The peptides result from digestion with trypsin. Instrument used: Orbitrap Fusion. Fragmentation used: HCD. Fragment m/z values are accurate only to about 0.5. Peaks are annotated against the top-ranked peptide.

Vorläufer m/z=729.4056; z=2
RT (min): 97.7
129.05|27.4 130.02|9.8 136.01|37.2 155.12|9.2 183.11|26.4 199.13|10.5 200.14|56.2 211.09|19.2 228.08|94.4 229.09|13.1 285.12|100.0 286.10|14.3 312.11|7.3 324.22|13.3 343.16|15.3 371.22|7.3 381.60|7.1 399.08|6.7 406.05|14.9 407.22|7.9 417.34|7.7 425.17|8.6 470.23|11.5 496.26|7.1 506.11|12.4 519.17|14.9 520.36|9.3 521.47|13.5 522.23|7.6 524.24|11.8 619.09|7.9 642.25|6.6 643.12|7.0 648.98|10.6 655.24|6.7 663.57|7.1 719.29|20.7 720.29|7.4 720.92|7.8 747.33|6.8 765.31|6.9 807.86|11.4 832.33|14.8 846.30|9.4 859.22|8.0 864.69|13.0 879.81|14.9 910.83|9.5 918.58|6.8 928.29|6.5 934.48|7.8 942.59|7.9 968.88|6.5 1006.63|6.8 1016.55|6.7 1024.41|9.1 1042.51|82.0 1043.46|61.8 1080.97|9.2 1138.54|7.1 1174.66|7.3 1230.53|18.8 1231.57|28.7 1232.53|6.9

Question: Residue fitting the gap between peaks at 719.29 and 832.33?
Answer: A residue mass of 113.08, that of leucine or isoleucine (L/I), matches the observed gap of 113.04.

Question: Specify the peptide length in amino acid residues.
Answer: Residue count: 14.

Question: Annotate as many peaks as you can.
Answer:
* 406.05 = y4
* 519.17 = y5 +L
* 719.29 = y7 +TV
* 832.33 = y8 +I
* 1042.51 = y10 +PI
* 1230.53 = y12 +GM
* 228.08 = b2 +NL
* 285.12 = b3 +G
* 129.05 = y1-H2O
* 211.09 = b2-NH3
* 399.08 = b4-NH3
* 496.26 = b5-NH3
* 200.14 = a2
* 1043.46 = y10 isotope

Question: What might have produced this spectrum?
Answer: NLGMPIITVLGDSK
How sure: secure, 99%
Close rivals: -

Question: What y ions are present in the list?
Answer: y4, y5, y7, y8, y10 and y12.

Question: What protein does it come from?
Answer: Cytoskeleton-associated protein 5-A (ckap5-a, Q9PT63), residues 937 to 950; the same sequence is also encoded elsewhere (other genes: 5).